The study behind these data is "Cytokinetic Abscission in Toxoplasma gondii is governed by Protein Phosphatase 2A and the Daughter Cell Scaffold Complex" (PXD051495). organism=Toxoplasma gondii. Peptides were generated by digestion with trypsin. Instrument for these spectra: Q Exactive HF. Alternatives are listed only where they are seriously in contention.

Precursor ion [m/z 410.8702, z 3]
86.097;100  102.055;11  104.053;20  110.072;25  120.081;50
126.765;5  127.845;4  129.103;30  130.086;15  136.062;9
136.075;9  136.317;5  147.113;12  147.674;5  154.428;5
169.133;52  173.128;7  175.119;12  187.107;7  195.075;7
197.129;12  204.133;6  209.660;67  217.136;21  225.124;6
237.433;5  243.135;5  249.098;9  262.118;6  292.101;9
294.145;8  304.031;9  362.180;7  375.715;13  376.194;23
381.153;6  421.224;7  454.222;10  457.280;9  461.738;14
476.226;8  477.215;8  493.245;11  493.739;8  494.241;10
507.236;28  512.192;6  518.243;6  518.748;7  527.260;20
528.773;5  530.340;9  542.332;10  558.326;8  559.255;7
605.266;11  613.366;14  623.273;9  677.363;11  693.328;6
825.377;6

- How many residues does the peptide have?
  Number of residues: 11.

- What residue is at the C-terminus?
  The residue is lysine (K).

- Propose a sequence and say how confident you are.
    LMGDHALAQM(ox)K [99%]

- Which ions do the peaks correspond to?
  Imm-L/I	86.10
Imm-M	104.05
Imm-H	110.07
y1-H2O	129.10
y1-NH3	130.09
y1	147.11
a2	217.14
y2	294.15
internal GDHA	381.15
y9-CH4SO++	461.74
y4-NH3	476.23
y4	493.25
y9++	493.74
y10-CH4SO++	527.26
y5-CH4SO	542.33
y10++	559.26
y6-CH4SO	613.37
y6	677.36

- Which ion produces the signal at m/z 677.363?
  The peak at m/z 677.363 is y6: the last 6 residues (ALAQMK), charge 1+.

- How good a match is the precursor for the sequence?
  The theoretical value, m/z 410.8705, yields a relative error of -0.7 ppm.

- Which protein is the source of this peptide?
  DnaK family protein (TGME49_219310, A0A125YW69), residues 47 to 57.